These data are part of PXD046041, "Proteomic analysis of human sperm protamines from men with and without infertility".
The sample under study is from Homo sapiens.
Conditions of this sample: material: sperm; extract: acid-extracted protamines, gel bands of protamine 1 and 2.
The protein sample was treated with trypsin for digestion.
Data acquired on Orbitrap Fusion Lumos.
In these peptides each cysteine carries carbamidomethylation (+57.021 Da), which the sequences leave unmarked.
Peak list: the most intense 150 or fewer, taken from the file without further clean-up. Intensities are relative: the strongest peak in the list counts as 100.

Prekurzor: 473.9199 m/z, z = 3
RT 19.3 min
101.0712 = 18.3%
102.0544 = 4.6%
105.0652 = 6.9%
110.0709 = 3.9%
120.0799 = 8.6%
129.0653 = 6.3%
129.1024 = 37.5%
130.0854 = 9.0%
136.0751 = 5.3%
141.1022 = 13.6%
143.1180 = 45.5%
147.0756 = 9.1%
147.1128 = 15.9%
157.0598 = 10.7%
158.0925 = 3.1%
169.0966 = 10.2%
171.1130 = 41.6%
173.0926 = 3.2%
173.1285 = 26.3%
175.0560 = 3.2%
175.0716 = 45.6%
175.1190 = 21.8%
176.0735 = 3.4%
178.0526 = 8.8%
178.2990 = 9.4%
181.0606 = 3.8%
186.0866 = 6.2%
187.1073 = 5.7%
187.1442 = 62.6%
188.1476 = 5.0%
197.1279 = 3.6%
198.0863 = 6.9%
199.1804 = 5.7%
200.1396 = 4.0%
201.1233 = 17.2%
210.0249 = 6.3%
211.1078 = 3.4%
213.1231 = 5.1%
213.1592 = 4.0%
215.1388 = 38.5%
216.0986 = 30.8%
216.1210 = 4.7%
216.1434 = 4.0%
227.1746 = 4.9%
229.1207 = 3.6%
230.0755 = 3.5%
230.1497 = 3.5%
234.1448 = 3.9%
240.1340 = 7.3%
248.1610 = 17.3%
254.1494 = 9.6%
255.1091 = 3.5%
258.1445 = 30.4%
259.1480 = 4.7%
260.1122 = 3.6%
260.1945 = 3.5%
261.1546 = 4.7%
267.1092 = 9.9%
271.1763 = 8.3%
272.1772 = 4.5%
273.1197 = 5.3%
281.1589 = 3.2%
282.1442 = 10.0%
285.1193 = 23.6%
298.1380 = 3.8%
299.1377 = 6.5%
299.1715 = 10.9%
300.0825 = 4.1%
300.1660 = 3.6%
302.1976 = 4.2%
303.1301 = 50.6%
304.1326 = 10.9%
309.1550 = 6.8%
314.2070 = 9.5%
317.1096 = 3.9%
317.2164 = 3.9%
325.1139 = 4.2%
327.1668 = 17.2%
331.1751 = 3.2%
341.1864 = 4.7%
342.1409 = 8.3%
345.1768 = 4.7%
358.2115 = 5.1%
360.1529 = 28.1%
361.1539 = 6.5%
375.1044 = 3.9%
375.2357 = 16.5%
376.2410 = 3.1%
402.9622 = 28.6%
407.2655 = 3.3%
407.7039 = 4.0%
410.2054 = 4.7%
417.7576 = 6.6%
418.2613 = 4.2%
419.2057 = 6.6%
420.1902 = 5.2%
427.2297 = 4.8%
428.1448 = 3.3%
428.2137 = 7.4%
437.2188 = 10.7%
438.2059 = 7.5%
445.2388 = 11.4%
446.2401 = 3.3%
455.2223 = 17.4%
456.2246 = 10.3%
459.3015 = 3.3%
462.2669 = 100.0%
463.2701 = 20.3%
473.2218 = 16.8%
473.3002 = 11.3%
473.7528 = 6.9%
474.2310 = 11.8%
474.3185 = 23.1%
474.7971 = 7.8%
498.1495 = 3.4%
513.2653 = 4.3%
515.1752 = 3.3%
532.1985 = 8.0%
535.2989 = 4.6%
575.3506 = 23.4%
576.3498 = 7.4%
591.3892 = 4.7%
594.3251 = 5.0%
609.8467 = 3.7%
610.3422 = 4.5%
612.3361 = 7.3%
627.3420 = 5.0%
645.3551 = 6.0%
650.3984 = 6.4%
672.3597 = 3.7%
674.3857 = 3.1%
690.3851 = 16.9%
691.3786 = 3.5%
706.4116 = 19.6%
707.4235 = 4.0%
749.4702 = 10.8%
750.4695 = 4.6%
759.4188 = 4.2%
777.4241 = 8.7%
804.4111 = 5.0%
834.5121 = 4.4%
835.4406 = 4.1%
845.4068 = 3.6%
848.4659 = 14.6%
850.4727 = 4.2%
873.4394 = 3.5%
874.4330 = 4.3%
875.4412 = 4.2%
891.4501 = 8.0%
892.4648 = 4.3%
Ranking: {"TLVSQSNDLSSLR": "99%"}
Mods: none
Molecular formula: C58H102N18O23
Theoretical neutral mass: 1418.7365 Da
Precursor error: +0.9 ppm
Explained intensity: 31%
Backbone bonds with an ion: 7 of 12
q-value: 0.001
From protein: Sperm acrosome-associated protein 9 (SPACA9, Q96E40)
Protein's organism: Homo sapiens
Labelled peaks:
  101.0712 Imm-Q
  158.0925 y1-NH3
  175.1190 y1
  187.1442 a2
  188.1476 a2 M+1
  197.1279 b2-H2O
  215.1388 b2
  216.1434 b2 M+1
  271.1763 y2-NH3
  285.1193 internal-SQS-H2O
  303.1301 internal-SQS
  304.1326 internal-SQS M+1
  314.2070 b3
  317.1096 internal-SND
  358.2115 y3-NH3
  375.2357 y3
  376.2410 y3 M+1
  445.2388 y4-NH3
  446.2401 y4-NH3 M+1
  462.2669 y4
  463.2701 y4 M+1
  575.3506 y5
  576.3498 y5 M+1
  845.4068 b8
  873.4394 y8-H2O
  874.4330 y8-NH3
  875.4412 y8-NH3 M+1
  891.4501 y8